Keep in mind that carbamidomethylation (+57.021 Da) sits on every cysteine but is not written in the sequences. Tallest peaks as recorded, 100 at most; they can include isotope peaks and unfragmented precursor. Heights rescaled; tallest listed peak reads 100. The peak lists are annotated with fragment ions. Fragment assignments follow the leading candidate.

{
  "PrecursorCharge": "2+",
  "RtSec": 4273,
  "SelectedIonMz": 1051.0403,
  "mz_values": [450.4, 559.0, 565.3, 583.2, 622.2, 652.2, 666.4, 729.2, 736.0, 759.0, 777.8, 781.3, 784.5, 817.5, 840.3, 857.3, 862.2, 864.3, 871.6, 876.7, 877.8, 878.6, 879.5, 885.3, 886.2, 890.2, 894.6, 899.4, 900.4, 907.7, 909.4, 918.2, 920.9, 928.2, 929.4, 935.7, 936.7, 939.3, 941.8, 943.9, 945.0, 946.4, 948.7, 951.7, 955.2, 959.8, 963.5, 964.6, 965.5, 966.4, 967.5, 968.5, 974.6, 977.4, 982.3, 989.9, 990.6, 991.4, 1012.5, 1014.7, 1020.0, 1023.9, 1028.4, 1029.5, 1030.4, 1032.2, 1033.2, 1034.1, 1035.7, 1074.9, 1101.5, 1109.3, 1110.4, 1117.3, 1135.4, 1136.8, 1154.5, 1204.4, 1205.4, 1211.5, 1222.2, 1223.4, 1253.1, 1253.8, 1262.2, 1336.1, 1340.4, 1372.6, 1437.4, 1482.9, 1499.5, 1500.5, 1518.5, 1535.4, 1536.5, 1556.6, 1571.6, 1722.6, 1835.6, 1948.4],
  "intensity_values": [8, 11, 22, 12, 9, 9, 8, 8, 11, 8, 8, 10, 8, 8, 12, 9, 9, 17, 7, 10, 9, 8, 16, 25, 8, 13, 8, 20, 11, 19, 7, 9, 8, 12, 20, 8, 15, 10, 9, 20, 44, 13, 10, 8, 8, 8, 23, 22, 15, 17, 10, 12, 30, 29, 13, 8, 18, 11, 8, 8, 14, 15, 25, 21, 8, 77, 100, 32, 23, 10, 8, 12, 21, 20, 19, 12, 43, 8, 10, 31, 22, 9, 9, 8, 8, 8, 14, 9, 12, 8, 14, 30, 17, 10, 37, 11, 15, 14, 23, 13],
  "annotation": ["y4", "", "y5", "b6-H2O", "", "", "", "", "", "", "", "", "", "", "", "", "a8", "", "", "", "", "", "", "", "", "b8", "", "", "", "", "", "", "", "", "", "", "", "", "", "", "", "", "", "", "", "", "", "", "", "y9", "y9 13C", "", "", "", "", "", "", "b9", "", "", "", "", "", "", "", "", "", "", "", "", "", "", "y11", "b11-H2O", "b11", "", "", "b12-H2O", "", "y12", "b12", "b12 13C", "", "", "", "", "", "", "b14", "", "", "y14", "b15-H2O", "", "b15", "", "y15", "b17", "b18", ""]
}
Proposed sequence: TALMLACETGSSNTVDALIK[Label:13C(6)]
Estimated confidence: 99%
PTMs: a heavy SILAC label on K20; Chemical formula: C81[13C]6H151N23O32S2; Theoretical neutral mass: 2100.0538 Da; Precursor mass error: +5.8 ppm; Explained intensity: 24%; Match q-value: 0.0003; Protein's organism: Mus musculus

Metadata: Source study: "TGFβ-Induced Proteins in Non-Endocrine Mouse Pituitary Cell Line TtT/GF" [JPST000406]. The origin of the sample is Mus musculus. Sample details: strain: TtT/GF; material: cultured cells; silac mix: vehicle (light) and SB431542 TGFβ receptor I inhibitor (heavy); fraction: fraction 3. Protease used: trypsin. Measurements were performed with LTQ Orbitrap as the instrument. The fragment scans are low resolution (about ±0.5 m/z).